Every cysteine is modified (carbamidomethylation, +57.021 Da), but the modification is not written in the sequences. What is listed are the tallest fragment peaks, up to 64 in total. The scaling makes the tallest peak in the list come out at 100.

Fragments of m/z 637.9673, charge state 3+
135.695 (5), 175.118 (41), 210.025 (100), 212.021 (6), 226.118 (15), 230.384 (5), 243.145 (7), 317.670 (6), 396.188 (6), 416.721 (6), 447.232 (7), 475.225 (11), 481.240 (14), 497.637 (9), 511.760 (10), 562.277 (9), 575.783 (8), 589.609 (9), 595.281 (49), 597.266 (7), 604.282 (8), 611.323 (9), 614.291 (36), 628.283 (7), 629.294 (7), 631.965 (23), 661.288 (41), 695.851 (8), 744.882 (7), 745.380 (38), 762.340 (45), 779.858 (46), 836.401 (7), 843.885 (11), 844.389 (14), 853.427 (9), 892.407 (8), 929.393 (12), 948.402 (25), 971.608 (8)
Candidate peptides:
1) AGPQGPRGDKGETGEQGDR (confidence 99%)
Formula: C75H122N28O31; Precursor error: -1.6 ppm; Matched intensity: 55%; Bond coverage: 10 of 18; Protein match: Collagen alpha-1(I) chain (COL1A1, P02452); Taxon: Homo sapiens; Residues whose order the peaks leave open: G5-D9, G11-E12, G14-E15, Q16-D18
Assignments: 175.12 = y1, 226.12 = b3, 475.23 = y4, 575.78 = b12^2, 595.28 = y17^3, 611.32 = int(PRGDKG), 614.29 = y18^3, 631.97 = p-18^3, 661.29 = y6, 762.34 = y7, 779.86 = y15^2, 836.40 = b9, 843.89 = y16^2, 844.39 = y16^2 iso1, 892.41 = y17^2, 948.40 = y9

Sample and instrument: The biological material was derived from Homo sapiens. Recorded for this sample: material: lung tissue; clinical group: adjacent non-malignant lung tissue; method: nanoLC-MS/MS, Q Exactive Plus, data-dependent, label-free. How were the ions fragmented? By HCD.